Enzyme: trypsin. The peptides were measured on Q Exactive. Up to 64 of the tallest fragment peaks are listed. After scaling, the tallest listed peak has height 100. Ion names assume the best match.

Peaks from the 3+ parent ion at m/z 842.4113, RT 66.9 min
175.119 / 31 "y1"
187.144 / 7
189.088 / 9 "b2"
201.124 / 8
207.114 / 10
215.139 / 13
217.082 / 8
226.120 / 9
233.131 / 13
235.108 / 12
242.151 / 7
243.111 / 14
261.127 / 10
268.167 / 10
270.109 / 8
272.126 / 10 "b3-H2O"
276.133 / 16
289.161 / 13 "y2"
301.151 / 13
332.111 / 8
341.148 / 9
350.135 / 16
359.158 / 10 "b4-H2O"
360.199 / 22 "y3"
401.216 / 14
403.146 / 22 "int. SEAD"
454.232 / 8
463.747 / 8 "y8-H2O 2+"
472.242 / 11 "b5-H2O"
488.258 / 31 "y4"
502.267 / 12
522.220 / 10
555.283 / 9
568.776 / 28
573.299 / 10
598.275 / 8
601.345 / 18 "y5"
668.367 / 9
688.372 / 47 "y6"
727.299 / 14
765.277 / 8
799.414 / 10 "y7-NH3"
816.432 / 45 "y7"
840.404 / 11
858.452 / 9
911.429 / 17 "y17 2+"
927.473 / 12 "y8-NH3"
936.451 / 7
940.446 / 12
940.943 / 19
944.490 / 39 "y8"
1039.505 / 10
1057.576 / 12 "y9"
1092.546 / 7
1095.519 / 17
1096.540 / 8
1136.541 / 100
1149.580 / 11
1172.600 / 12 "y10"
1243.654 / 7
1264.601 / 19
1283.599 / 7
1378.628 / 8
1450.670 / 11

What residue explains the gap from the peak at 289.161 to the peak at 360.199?
The gap equals 71.038 and corresponds to alanine (A), which has a residue mass of 71.037.

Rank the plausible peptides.
TSTSITLSSGMSEADIQQSIQANR, probability 99%

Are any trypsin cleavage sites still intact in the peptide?
Count: 0.

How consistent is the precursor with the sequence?
The error is +1.8 ppm relative to the theoretical m/z of 842.4098.

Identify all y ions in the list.
y1, y2, y3, y4, y5, y6, y7, y8, y9, y10 and y17.